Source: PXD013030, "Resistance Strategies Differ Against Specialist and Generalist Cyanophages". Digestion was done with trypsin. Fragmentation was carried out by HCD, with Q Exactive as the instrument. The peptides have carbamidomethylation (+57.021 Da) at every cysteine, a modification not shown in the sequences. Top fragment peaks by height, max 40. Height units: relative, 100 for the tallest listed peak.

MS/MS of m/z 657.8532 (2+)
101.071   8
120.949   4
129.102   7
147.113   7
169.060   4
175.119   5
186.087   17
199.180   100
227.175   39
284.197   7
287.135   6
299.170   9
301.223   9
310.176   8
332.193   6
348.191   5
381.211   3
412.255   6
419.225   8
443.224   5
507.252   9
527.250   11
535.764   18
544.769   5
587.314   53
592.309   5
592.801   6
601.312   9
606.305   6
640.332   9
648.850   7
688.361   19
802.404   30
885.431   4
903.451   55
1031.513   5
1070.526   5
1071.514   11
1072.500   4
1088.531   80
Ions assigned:
147.113 y1 +K
332.193 y4 +GGA
419.225 y5 +S
587.314 y7 +PA
688.361 y8 +T
802.404 y9 +N
903.451 y10 +T
1031.513 y11 +Q
1088.531 y12 +G
544.769 y12++
601.312 y13++ +I
227.175 b2 +LI
284.197 b3 +G
412.255 b4 +Q
129.102 y1-H2O
443.224 y10-H2O++
507.252 y11-H2O++
1070.526 y12-H2O
1071.514 y12-NH3
535.764 y12-H2O++
592.309 y13-H2O++
592.801 y13-NH3++
199.180 a2
648.850 precursor-H2O++
186.087 internal GQ
287.135 internal GQT
299.170 internal IGQ
101.071 imm Q
Top candidate: LIGQTNTPASGGAK - near certain
Formula: C55H95N17O20
Calculated mass: 1313.6939 Da
Mass error: -1.6 ppm
Cleavages seen: 10 of 13
Measured neutral mass: 1313.692 Da